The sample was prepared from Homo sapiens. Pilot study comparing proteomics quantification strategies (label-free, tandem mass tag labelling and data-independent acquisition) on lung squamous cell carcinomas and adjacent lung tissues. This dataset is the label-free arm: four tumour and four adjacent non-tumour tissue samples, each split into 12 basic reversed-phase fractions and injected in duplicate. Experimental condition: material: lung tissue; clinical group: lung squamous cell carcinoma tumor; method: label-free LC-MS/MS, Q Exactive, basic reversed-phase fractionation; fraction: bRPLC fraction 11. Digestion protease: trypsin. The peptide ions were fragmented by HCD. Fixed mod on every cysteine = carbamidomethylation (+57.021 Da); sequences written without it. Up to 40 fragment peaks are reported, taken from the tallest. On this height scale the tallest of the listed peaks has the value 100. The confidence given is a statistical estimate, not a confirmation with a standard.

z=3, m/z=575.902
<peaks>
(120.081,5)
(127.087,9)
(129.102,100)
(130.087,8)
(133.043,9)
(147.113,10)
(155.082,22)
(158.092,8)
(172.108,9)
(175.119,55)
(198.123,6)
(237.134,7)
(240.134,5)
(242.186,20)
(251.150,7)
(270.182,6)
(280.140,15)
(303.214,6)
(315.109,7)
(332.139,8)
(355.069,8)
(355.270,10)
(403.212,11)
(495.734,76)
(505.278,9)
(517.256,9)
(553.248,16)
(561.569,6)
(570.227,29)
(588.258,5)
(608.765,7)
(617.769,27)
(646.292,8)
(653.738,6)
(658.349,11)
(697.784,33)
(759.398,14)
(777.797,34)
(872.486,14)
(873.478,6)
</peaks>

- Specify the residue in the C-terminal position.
  R, that is, arginine.

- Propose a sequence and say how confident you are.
  [Carbamyl]-KCCEDGMRENPMR
Probability correct: 99%

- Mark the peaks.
  imm C(cam) 133.043, y1-NH3 158.092, b1 172.108, y1 175.119, b2-NH3 315.109, b2 332.139, y3 403.212, y8^2 495.734, y4 517.256, y9^2 553.248, precursor-NH3^3 570.227, y10-H2O^2 608.765, y10^2 617.769, y5 646.292, b10-NH3^2 653.738, y11^2 697.784, y12^2 777.797

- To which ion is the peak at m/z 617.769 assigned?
  m/z 617.769 = y10^2; the last 10 residues (EDGMRENPMR), charge 2+.

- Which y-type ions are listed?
  y1, y3, y4, y5, y8, y9, y10, y11 and y12.